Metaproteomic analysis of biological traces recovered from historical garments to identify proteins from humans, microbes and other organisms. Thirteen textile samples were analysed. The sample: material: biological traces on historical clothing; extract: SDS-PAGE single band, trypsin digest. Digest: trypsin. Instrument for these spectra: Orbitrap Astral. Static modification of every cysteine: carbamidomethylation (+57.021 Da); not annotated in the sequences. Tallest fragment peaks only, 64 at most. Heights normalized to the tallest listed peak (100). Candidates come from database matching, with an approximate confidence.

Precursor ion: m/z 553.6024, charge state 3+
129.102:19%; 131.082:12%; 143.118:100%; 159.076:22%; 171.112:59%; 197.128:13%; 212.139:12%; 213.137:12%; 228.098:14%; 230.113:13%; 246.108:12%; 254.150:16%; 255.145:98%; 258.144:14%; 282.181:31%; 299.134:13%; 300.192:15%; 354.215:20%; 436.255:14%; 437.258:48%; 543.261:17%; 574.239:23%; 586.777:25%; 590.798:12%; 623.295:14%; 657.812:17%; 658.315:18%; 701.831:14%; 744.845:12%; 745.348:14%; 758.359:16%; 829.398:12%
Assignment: GLSSAASAANAAIDHM(ox)R
Match confidence: 99%
Also possible: n/a
Mods: oxidation on M16
Molecular formula: C66H111N23O25S
Calculated monoisotopic mass: 1657.7842 Da
Mass error: +0.7 ppm
Bonds covered: 9 of 16
Measured neutral mass: 1657.785 Da
Order not shown by the fragments: G1-L2, A8-N10, A12-I13, H15-R17
What each peak is:
131.082 int. SA-CO
143.118 a2
159.076 int. SA
171.112 b2
228.098 int. SSA-H2O
230.113 y3++
246.108 int. SSA
258.144 b3
543.261 y10++
574.239 y4
586.777 y11++
657.812 y13++
658.315 y13++ isotope
744.845 y15++
745.348 y15++ isotope
758.359 y6
829.398 y7